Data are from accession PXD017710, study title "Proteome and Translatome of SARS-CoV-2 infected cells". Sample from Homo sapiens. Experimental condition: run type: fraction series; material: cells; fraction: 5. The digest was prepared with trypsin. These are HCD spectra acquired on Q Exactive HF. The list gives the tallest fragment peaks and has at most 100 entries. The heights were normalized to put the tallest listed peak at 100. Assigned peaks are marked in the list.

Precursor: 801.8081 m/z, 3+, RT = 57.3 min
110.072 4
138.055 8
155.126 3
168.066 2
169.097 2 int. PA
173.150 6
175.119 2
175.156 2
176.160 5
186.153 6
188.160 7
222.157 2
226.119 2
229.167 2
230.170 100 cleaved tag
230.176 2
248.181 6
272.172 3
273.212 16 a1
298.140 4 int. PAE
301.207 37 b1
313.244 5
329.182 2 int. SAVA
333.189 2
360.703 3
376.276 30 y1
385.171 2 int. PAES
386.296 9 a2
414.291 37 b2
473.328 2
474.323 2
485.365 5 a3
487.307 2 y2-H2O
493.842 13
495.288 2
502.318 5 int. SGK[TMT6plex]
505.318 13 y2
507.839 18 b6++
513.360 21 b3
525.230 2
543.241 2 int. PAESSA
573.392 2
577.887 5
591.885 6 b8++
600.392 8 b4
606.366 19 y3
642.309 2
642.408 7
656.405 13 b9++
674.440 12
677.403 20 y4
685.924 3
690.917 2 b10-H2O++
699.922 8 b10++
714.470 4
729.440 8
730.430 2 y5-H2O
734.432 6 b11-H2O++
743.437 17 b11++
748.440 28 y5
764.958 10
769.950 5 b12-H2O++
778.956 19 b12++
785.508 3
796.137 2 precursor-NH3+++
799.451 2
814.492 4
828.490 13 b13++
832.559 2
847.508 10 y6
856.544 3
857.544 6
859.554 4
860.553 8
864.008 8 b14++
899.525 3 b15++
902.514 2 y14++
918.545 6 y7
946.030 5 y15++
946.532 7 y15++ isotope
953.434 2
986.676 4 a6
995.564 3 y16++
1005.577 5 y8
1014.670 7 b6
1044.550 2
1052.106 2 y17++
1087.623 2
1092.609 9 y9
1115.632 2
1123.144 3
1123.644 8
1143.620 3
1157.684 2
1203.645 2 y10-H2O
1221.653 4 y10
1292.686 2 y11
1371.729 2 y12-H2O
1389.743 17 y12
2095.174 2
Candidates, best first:
1. [TMT6plex]-ALVSGK[TMT6plex]PAESSAVAATEK[TMT6plex]	0.99
PTMs: a TMT 6/10/11-plex tag on the N-terminus, a TMT 6/10/11-plex tag on K6 and a TMT 6/10/11-plex tag on K18
Calculated mass: 2402.3989 Da
Error: +1.5 ppm
Bond coverage: 16 of 17
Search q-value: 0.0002
Source protein: NADH dehydrogenase [ubiquinone] 1 alpha subcomplex subunit 7 (NDUFA7, O95182)
Neutral mass: 2402.402 Da
Order taken from the database: G5-K6